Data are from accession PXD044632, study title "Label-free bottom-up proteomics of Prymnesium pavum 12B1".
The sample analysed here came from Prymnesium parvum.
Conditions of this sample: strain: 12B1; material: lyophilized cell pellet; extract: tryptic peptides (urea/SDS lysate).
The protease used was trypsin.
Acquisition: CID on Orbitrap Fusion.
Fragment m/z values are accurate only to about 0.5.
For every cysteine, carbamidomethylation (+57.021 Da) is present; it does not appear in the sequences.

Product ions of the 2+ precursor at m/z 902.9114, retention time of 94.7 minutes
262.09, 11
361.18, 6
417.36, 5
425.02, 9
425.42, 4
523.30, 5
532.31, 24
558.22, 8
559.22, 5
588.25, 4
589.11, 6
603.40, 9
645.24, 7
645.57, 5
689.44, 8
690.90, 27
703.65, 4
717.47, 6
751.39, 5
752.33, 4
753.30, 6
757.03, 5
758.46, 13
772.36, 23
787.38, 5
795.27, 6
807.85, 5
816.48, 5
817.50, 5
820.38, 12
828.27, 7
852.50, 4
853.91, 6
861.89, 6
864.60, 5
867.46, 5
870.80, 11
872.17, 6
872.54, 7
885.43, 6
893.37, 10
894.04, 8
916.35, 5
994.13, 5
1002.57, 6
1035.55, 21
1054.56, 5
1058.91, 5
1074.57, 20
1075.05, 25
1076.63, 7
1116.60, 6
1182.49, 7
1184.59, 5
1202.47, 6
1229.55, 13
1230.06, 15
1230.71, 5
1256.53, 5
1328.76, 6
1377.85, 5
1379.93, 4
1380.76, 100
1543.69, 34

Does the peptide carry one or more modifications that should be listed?
Yes. Present: oxidation on M2 and oxidation on M6.

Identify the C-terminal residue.
R = arginine.

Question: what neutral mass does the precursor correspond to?
Applying (m/z − 1.00728) × 2 yields 1803.808 Da.

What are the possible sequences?
NM[+15.9949]YPTM[+15.9949]YNLLDIER
Assignment confidence: confident, 99%

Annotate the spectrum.
262.09 b2; 417.36 y3; 425.02 b3; 532.31 y4; 645.24 y5; 690.90 y11(2+); 753.30 b6-NH3; 758.46 y6; 772.36 y12(2+); 872.54 y7; 894.04 prec-H2O(2+); 916.35 b7-NH3; 1035.55 y8; 1182.49 y9; 1256.53 b10-NH3; 1380.76 y11; 1543.69 y12

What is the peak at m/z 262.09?
Peak m/z 262.09 -> b2: the first 2 residues (NM), charge 1+.

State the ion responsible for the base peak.
Ion: y11. m/z: 1380.76. Corresponds to the last 11 residues (PTMYNLLDIER), charge 1+.

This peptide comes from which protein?
Acetyl-CoA carboxylase (AB1Y20_014521, A0AB34IBJ9), residues 1260 to 1273.

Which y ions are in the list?
y3, y4, y5, y6, y7, y8, y9, y11 and y12.